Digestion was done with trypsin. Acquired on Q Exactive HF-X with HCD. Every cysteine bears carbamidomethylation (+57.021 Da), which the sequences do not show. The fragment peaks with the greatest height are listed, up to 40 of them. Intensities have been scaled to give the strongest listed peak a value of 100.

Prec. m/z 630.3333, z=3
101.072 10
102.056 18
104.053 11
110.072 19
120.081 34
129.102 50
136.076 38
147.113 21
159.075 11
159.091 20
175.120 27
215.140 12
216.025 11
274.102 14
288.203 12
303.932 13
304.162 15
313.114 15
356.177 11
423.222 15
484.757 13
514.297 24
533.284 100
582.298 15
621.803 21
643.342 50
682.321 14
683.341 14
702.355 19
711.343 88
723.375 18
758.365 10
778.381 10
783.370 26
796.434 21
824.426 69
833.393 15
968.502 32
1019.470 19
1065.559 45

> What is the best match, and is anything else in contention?
* RAPEQELPPLDPEEIR: almost certain, 99%

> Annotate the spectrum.
175.120 = y1 | 288.203 = y2 | 643.342 = y5 | 758.365 = y6 | 968.502 = y8 | 484.757 = y8 2+ | 1065.559 = y9 | 533.284 = y9 2+ | 582.298 = b5 | 711.343 = b6 | 356.177 = b6 2+ | 824.426 = b7 | 796.434 = a7 | 423.222 = int(PPLD) | 101.072 = immonium Q | 102.056 = immonium E

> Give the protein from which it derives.
Ribonucleoprotein PTB-binding 1 (Raver1, Q9CW46), residues 30 to 45.

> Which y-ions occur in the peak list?
y1, y2, y5, y6, y8 and y9.